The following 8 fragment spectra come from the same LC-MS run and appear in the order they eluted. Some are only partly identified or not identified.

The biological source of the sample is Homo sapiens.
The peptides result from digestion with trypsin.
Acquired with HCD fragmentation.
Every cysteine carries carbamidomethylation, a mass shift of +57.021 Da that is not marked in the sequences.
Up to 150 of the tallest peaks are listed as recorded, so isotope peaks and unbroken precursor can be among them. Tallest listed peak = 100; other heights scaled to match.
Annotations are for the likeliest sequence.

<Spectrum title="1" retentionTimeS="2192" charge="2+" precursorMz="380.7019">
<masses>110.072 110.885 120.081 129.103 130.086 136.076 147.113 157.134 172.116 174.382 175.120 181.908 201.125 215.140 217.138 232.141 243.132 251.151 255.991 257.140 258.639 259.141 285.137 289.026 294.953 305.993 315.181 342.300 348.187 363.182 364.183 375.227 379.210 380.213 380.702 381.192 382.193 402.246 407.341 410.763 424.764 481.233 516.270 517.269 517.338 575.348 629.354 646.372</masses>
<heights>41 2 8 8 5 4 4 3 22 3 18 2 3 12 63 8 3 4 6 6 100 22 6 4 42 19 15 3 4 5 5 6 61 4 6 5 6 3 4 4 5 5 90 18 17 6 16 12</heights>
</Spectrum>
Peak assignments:
- y1 +R, 175.120
- y2 +G, 232.141
- y4 +HF, 516.270
- y4++, 258.639
- y5 +I, 629.354
- y5++, 315.181
- a2, 217.138
- prec++, 380.702
- internal IH, 251.151
- internal HF-CO, 257.140
- internal HF, 285.137
- immonium H, 110.072
- immonium F, 120.081
- y4++ 13C, 259.141
- y4 13C, 517.269
Candidates, best first:
1) MIHFGR (prob. 75%)
2) none of these (prob. 25%)

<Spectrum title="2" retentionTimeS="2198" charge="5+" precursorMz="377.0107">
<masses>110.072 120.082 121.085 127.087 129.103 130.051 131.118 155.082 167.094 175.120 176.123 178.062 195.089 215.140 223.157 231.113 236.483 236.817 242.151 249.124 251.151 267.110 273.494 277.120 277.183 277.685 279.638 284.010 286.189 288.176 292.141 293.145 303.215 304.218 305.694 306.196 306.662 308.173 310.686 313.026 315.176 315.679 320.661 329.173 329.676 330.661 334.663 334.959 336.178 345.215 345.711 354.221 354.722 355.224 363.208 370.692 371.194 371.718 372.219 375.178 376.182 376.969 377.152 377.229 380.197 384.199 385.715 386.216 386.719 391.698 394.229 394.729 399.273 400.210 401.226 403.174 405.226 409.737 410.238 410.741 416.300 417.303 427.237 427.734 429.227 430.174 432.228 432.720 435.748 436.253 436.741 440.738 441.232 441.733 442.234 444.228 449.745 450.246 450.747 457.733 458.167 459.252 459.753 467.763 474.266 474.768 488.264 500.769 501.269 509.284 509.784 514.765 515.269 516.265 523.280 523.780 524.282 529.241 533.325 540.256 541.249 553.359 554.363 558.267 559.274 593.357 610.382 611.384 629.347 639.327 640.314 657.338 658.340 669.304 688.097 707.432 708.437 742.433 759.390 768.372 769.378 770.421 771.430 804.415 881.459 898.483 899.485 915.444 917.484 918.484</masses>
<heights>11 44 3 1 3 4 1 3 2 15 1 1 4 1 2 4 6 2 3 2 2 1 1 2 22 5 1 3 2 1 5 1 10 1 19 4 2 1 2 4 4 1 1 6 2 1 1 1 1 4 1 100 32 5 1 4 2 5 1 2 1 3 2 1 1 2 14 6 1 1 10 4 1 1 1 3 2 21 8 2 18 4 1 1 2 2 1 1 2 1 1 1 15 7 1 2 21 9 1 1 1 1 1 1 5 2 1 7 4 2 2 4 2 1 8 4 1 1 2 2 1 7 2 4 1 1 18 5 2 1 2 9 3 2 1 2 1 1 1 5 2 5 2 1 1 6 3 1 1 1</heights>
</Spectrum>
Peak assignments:
- y1 +R, 175.120
- y2 +K, 303.215
- y3 +I, 416.300
- y4 +H, 553.359
- y4++, 277.183
- y5 +G, 610.382
- y5++, 305.694
- y6 +P, 707.432
- y6++, 354.221
- y6+++, 236.483
- b3 +KYH, 429.227
- b4 +E, 558.267
- b4++, 279.638
- b5 +V, 657.338
- b5++, 329.173
- b6 +L, 770.421
- b6++, 385.715
- b7 +Q, 898.483
- b7++, 449.745
- b8++ +F, 523.280
- y2-NH3, 286.189
- y3-NH3, 399.273
- y5-NH3, 593.357
- y6-NH3++, 345.711
- y7-H2O++, 409.737
- b4-H2O, 540.256
- b4-NH3, 541.249
- b5-H2O, 639.327
- b5-NH3, 640.314
- b5-NH3++, 320.661
- b7-NH3, 881.459
- b7-H2O++, 440.738
- b7-NH3++, 441.232
- b8-NH3++, 514.765
- a5, 629.347
- a6, 742.433
- internal PG-CO, 127.087
- internal PG, 155.082
- internal GH-CO, 167.094
- internal GH, 195.089
- internal HI-CO, 223.157
- internal LQ, 242.151
- internal FE-CO, 249.124
- internal HI, 251.151
- internal HE, 267.110
- internal FE, 277.120
- internal PGH, 292.141
- internal GHI, 308.173
- internal PGHI, 405.226
- internal YHE, 430.174
- internal YHEV, 529.241
- internal PGHIK, 533.325
- immonium H, 110.072
- immonium F, 120.082
- immonium F 13C, 121.085
- y1 13C, 176.123
- y6+++ 13C, 236.817
- y4++ 13C, 277.685
- internal PGH 13C, 293.145
- y2 13C, 304.218
- y5++ 13C, 306.196
- b5++ 13C, 329.676
- y6++ 13C, 354.722
- y6++ 13C2, 355.224
- b6++ 13C, 386.216
- b6++ 13C2, 386.719
- y7-H2O++ 13C, 410.238
- y7-H2O++ 13C2, 410.741
- y3 13C, 417.303
- b7-NH3++ 13C, 441.733
- b7-NH3++ 13C2, 442.234
- b7++ 13C, 450.246
- b7++ 13C2, 450.747
- b8-NH3++ 13C, 515.269
- b8++ 13C, 523.780
- b8++ 13C2, 524.282
- y4 13C, 554.363
- b4 13C, 559.274
- y5 13C, 611.384
- b5 13C, 658.340
- y6 13C, 708.437
- b6 13C, 771.430
- b7 13C, 899.485
Candidates, best first:
1) KYHEVLQFEPGHIKR (prob. 99%)
Chemical formula: C87H133N25O22 | Error: +6.1 ppm | Residues the ladder does not order: K1-H3

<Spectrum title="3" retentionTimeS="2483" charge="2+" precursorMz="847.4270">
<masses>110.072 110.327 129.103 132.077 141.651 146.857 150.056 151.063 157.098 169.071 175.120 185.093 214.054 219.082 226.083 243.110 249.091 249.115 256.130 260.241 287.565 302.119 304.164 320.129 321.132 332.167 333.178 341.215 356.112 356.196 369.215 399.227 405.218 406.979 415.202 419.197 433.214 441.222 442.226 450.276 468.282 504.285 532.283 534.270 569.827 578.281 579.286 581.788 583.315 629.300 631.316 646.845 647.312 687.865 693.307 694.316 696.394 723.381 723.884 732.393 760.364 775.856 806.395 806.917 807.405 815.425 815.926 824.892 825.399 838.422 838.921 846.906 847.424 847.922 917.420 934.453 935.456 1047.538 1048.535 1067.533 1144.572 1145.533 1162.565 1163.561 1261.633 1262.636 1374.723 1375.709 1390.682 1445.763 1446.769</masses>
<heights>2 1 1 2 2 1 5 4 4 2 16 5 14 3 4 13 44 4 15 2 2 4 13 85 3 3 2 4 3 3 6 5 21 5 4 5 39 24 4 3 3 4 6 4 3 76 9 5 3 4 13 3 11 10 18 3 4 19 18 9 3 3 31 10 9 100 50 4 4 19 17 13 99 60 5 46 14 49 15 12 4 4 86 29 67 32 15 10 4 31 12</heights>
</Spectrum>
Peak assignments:
- y1 +R, 175.120
- y2 +E, 304.164
- y3 +H, 441.222
- y4 +H, 578.281
- y5 +D, 693.307
- y6 +L, 806.395
- y7 +Q, 934.453
- y8 +I, 1047.538
- y9 +D, 1162.565
- y9++, 581.788
- y10 +V, 1261.633
- y10++, 631.316
- y11 +L, 1374.723
- y11++, 687.865
- y12 +A, 1445.763
- y12++, 723.381
- b2 +TM(ox), 249.091
- b3 +A, 320.129
- b4 +L, 433.214
- b5 +V, 532.283
- b6 +D, 647.312
- b12, 1390.682
- b13++ +E, 760.364
- y7-NH3, 917.420
- y9-NH3, 1145.533
- b2-CH4SO, 185.093
- b3-CH4SO, 256.130
- b3-H2O, 302.119
- b4-CH4SO, 369.215
- b4-H2O, 415.202
- b5-CH4SO, 468.282
- b6-CH4SO, 583.315
- b6-H2O, 629.300
- b7-CH4SO, 696.394
- a4, 405.218
- a5, 504.285
- prec-CH4SO++, 815.425
- prec-H2O++, 838.422
- prec++, 847.424
- internal M(ox)A, 219.082
- internal M(ox)AL, 332.167
- internal ALVD, 399.227
- immonium H, 110.072
- b3 13C, 321.132
- y3 13C, 442.226
- y4 13C, 579.286
- y5 13C, 694.316
- y12++ 13C, 723.884
- y6 13C, 807.405
- prec-CH4SO++ 13C, 815.926
- prec-H2O++ 13C, 838.921
- prec++ 13C, 847.922
- y7 13C, 935.456
- y8 13C, 1048.535
- y9 13C, 1163.561
- y10 13C, 1262.636
- y12 13C, 1446.769
Candidates, best first:
1) TM(ox)ALVDIQLDHHER (prob. 99%)
Chemical formula: C71H116N22O24S | Error: +8.3 ppm | Residues the ladder does not order: T1-M2

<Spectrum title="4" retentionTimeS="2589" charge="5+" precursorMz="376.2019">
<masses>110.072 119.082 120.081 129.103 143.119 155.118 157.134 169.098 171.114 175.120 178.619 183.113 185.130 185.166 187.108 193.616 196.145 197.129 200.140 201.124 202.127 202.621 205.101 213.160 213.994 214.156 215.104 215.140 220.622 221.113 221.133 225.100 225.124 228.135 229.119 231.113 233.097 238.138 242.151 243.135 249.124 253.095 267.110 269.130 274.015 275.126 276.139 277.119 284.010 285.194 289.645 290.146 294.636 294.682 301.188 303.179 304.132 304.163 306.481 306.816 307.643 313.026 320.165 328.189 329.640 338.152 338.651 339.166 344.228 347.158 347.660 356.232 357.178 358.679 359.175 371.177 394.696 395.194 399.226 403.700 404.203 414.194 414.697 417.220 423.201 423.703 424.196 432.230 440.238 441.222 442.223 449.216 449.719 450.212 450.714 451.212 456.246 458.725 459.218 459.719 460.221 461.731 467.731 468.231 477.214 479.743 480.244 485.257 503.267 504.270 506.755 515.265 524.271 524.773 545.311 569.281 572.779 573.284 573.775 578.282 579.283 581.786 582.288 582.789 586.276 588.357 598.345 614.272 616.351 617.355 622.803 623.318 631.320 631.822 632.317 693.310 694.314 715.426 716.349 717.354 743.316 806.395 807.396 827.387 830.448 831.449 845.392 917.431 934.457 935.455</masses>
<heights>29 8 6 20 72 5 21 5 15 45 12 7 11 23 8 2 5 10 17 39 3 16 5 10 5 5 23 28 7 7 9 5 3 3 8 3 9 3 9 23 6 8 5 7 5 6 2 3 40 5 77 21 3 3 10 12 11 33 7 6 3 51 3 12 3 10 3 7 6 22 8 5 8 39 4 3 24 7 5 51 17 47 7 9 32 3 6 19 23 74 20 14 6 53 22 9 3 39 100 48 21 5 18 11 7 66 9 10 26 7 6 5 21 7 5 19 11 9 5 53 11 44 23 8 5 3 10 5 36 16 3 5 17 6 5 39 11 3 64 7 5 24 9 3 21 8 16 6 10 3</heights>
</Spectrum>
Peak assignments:
- y1 +R, 175.120
- y2 +E, 304.163
- y3 +H, 441.222
- y3++, 221.113
- y4 +H, 578.282
- y4++, 289.645
- y5 +D, 693.310
- y5++, 347.158
- y6 +L, 806.395
- y6++, 403.700
- y7 +Q, 934.457
- y7++, 467.731
- y8++ +I, 524.271
- y9++ +D, 581.786
- y10++ +V, 631.320
- b2 +AK, 200.140
- b3 +T, 301.188
- b4 +M, 432.230
- b5 +A, 503.267
- b6 +L, 616.351
- b7 +V, 715.426
- b8 +D, 830.448
- y3-NH3, 424.196
- y5-H2O++, 338.152
- y6-H2O++, 394.696
- y7-NH3, 917.431
- y7-H2O++, 458.725
- y7-NH3++, 459.218
- y8-H2O++, 515.265
- y9-H2O++, 572.779
- y10-NH3++, 622.803
- b2-NH3, 183.113
- b5-H2O, 485.257
- b5-H2O++, 243.135
- b6-H2O, 598.345
- a6, 588.357
- internal AL-CO, 157.134
- internal AL, 185.130
- internal LV-CO, 185.166
- internal VD-CO, 187.108
- internal DI-CO, 201.124
- internal TM-CO, 205.101
- internal LV, 213.160
- internal IQ-CO, 214.156
- internal VD, 215.104
- internal DH-CO, 225.100
- internal DI, 229.119
- internal TM, 233.097
- internal IQ, 242.151
- internal DH, 253.095
- internal HE, 267.110
- internal HH, 275.126
- internal TMA, 304.132
- internal LVD, 328.189
- internal DIQ, 357.178
- internal ALVD, 399.226
- internal TMAL, 417.220
- internal VDIQ, 456.246
- immonium H, 110.072
- internal DI-CO 13C, 202.127
- y4++ 13C, 290.146
- y5-H2O++ 13C, 338.651
- y5++ 13C, 347.660
- y6-H2O++ 13C, 395.194
- y6++ 13C, 404.203
- y3 13C, 442.223
- y7-NH3++ 13C, 459.719
- y7-NH3++ 13C2, 460.221
- y7++ 13C, 468.231
- b5 13C, 504.270
- y8++ 13C, 524.773
- y9-H2O++ 13C, 573.284
- y4 13C, 579.283
- y9++ 13C, 582.288
- y9++ 13C2, 582.789
- b6 13C, 617.355
- y10++ 13C, 631.822
- y5 13C, 694.314
- y6 13C, 807.396
- b8 13C, 831.449
- y7 13C, 935.455
Candidates, best first:
1) AKTMALVDIQLDHHER (prob. 99%)
Chemical formula: C80H133N25O25S | Error: +5.6 ppm | Residues the ladder does not order: A1-K2

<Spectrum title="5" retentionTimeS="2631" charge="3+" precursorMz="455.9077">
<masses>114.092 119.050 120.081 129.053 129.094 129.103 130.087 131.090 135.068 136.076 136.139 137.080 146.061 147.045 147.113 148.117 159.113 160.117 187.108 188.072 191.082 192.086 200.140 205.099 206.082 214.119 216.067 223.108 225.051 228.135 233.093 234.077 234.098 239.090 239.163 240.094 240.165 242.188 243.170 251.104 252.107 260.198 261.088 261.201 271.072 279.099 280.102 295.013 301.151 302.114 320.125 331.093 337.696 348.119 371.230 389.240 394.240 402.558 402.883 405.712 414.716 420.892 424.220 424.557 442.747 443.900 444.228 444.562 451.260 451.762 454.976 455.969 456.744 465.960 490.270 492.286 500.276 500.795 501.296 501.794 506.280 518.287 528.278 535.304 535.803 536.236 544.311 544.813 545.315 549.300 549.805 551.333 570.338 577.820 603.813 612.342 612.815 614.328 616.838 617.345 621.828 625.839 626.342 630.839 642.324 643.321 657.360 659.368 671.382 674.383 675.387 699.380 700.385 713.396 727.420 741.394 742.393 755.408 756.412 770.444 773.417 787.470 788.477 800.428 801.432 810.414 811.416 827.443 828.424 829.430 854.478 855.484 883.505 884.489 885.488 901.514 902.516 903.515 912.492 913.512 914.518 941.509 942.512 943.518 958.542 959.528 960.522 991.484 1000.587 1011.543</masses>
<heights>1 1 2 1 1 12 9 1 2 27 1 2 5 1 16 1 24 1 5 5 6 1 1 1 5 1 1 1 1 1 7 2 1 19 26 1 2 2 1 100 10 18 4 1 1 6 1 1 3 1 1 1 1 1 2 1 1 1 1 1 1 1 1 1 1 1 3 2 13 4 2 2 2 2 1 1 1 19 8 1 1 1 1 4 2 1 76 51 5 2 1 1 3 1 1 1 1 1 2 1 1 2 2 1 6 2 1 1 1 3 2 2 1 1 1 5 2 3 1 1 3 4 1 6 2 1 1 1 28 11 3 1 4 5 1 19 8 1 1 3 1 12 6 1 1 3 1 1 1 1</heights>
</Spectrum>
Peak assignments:
- y1 +K, 147.113
- y2 +L, 260.198
- y3 +E, 389.240
- y4 +E, 518.287
- y5 +R, 674.383
- y5++, 337.696
- y6 +I, 787.470
- y6++, 394.240
- y7 +N, 901.514
- y7++, 451.260
- y8 +V, 1000.587
- y8++, 500.795
- y9++ +S, 544.311
- y10++ +Y, 625.839
- b2 +N(deam)Y, 279.099
- y1-H2O, 129.103
- y1-NH3, 130.087
- y2-H2O, 242.188
- y2-NH3, 243.170
- y3-H2O, 371.230
- y4-H2O, 500.276
- y5-NH3, 657.360
- y6-NH3, 770.444
- y7-H2O, 883.505
- y7-NH3, 884.489
- y7-NH3++, 442.747
- y8-NH3++, 492.286
- y9-H2O++, 535.304
- y10-H2O++, 616.838
- b2-H2O, 261.088
- b3-H2O, 348.119
- a2, 251.104
- internal SV-CO, 159.113
- internal SV, 187.108
- internal NI-CO, 200.140
- internal VN, 214.119
- internal NI, 228.135
- internal SVN, 301.151
- internal IREE, 528.278
- immonium Y, 136.076
- y1-NH3 13C, 131.090
- immonium Y 13C, 137.080
- y1 13C, 148.117
- internal SV-CO 13C, 160.117
- a2 13C, 252.107
- y2 13C, 261.201
- b2 13C, 280.102
- y7++ 13C, 451.762
- y8++ 13C, 501.296
- y8++ 13C2, 501.794
- y9-H2O++ 13C, 535.803
- y9++ 13C, 544.813
- y9++ 13C2, 545.315
- y10-H2O++ 13C, 617.345
- y10++ 13C, 626.342
- y5 13C, 675.387
- y6 13C, 788.477
- y7-NH3 13C, 885.488
- y7 13C, 902.516
- y7 13C2, 903.515
Candidates, best first:
1) N(deam)YSVNIREELK (prob. 99%)
Chemical formula: C59H96N16O21 | Error: +5.6 ppm | Residues the ladder does not order: none

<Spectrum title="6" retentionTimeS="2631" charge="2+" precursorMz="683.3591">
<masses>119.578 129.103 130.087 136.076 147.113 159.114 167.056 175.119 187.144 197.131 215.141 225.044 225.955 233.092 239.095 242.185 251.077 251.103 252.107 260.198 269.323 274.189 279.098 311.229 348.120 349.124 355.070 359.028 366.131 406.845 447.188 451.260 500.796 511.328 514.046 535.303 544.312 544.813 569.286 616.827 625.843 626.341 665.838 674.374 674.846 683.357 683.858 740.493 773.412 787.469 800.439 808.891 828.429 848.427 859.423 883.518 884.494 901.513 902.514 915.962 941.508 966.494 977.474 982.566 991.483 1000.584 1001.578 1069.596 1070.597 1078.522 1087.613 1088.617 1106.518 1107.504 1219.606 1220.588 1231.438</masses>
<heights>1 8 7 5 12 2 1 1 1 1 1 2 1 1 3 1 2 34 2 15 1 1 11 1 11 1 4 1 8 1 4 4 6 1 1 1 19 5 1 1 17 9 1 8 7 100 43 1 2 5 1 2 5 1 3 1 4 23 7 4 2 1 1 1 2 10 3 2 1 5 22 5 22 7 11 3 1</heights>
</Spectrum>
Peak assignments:
- y1 +K, 147.113
- y2 +L, 260.198
- y6, 787.469
- y7 +N, 901.513
- y7++, 451.260
- y8 +V, 1000.584
- y8++, 500.796
- y9 +S, 1087.613
- y9++, 544.312
- y10++ +Y, 625.843
- b2 +N(deam)Y, 279.098
- b3 +S, 366.131
- b7, 848.427
- b8 +E, 977.474
- b9 +E, 1106.518
- b10 +L, 1219.606
- y1-H2O, 129.103
- y1-NH3, 130.087
- y2-H2O, 242.185
- y7-NH3, 884.494
- y8-H2O, 982.566
- y9-H2O, 1069.596
- y9-H2O++, 535.303
- b3-H2O, 348.120
- b4-H2O, 447.188
- a2, 251.103
- a9, 1078.522
- prec-NH3++, 674.846
- prec++, 683.357
- immonium Y, 136.076
- a2 13C, 252.107
- b3-H2O 13C, 349.124
- y9++ 13C, 544.813
- y10++ 13C, 626.341
- prec++ 13C, 683.858
- y7 13C, 902.514
- y8 13C, 1001.578
- y9-H2O 13C, 1070.597
- y9 13C, 1088.617
Candidates, best first:
1) N(deam)YSVNIREELK (prob. 99%)
Chemical formula: C59H96N16O21 | Error: +7.4 ppm | Residues the ladder does not order: I6-R7

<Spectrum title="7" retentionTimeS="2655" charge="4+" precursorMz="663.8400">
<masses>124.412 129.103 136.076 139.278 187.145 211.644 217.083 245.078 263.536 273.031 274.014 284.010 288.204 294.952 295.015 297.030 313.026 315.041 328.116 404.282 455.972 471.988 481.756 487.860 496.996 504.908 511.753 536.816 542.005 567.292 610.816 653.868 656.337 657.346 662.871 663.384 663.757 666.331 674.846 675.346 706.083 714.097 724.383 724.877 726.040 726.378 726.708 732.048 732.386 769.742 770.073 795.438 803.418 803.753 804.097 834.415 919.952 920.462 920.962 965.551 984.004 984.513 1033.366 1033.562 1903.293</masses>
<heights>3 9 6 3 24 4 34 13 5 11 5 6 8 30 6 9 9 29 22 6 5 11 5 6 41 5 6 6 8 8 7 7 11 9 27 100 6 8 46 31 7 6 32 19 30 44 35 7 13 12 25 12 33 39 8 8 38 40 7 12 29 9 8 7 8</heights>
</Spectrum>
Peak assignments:
- y10++, 610.816
- y11++ +Q, 674.846
- y12++ +V, 724.383
- y14++ +GY, 834.415
- y16++ +GN, 919.952
- y17++ +K, 984.004
- y17+++, 656.337
- y19+++ +QV, 732.048
- y20+++ +I, 769.742
- y21+++ +T, 803.418
- b2 +DE, 245.078
- y11-NH3++, 666.331
- b3-H2O, 328.116
- a2, 217.083
- immonium Y, 136.076
- y11++ 13C, 675.346
- y19+++ 13C, 732.386
- y20+++ 13C, 770.073
- y21+++ 13C, 803.753
- y16++ 13C, 920.462
- y16++ 13C2, 920.962
- y17++ 13C, 984.513
Candidates, best first:
1) DETIQVKGNGYVQSPRFPNSYPR (prob. 90%)
Chemical formula: C117H178N34O37 | Error: +8.2 ppm | Residues the ladder does not order: D1-E2, Q5-V6, G8-N9, G10-Y11, S14-R23

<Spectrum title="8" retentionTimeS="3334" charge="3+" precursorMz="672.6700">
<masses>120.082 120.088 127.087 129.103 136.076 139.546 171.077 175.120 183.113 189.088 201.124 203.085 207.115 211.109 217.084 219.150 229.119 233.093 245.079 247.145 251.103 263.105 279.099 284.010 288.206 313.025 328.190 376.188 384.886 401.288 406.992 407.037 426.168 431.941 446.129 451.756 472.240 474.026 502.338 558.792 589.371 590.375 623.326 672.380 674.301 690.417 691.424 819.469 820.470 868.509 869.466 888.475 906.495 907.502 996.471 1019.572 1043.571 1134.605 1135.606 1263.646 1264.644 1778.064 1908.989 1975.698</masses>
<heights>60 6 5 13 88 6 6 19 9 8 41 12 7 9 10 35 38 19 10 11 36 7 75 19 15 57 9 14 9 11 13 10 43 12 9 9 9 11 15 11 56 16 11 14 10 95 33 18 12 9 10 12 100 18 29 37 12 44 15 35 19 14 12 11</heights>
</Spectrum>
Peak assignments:
- y1 +R, 175.120
- y2 +I, 288.206
- y3 +I, 401.288
- y4 +T, 502.338
- y5 +S, 589.371
- y6 +T, 690.417
- y7 +E, 819.469
- y8 +S, 906.495
- y9 +I, 1019.572
- y10 +D, 1134.605
- y11 +E, 1263.646
- y15++, 869.466
- b2 +YD, 279.099
- b3 +F, 426.168
- y8-H2O, 888.475
- y10-H2O++, 558.792
- y11-H2O++, 623.326
- a2, 251.103
- internal TS-H2O, 171.077
- internal IS-H2O, 183.113
- internal TS, 189.088
- internal IS, 201.124
- internal VE-H2O, 211.109
- internal SE, 217.084
- internal FV-CO, 219.150
- internal VE, 229.119
- internal ED, 245.079
- internal FV, 247.145
- internal DF, 263.105
- internal VEV, 328.190
- internal FVE, 376.188
- immonium F, 120.082
- immonium Y, 136.076
- y5 13C, 590.375
- y6 13C, 691.424
- y7 13C, 820.470
- y8 13C, 907.502
- y10 13C, 1135.606
- y11 13C, 1264.644
Candidates, best first:
1) YDFVEVEDISETSTIIR (prob. 99%)
Chemical formula: C89H138N20O33 | Error: +7.3 ppm | Residues the ladder does not order: Y1-D2, V4-V6